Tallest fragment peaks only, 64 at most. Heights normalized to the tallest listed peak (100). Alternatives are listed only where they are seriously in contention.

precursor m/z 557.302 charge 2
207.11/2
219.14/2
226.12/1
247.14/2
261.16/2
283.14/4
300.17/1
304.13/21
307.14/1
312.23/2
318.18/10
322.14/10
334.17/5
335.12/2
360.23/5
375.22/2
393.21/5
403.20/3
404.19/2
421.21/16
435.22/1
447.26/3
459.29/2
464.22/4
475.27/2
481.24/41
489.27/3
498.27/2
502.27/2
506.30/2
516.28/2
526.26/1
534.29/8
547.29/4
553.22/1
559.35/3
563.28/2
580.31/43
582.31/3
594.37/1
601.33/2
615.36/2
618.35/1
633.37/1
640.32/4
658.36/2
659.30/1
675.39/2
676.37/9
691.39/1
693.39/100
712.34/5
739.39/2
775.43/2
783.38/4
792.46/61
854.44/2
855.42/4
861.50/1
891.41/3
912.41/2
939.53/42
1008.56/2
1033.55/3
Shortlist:
1. SSFVLVYGNK (confident)
Mods: none
Backbone bonds with an ion: 7 of 9
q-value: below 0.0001
Observed mass: 1112.589 Da
Ions assigned:
261.16: y2
300.17: y3-H2O
304.13: b3-H2O
312.23: internal-VLV
318.18: y3
322.14: b3
334.17: internal-SFV
360.23: internal-FVL
393.21: a4
403.20: b4-H2O
421.21: b4
447.26: internal-SFVL
464.22: y4-NH3
481.24: y4
516.28: b5-H2O
534.29: b5
563.28: y5-NH3
580.31: y5
676.37: y6-NH3
693.39: y6
775.43: y7-NH3
792.46: y7
939.53: y8
1008.56: y9-H2O

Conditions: Sample from Flavobacterium johnsoniae. Cleaved with trypsin. Instrument: timsTOF Pro.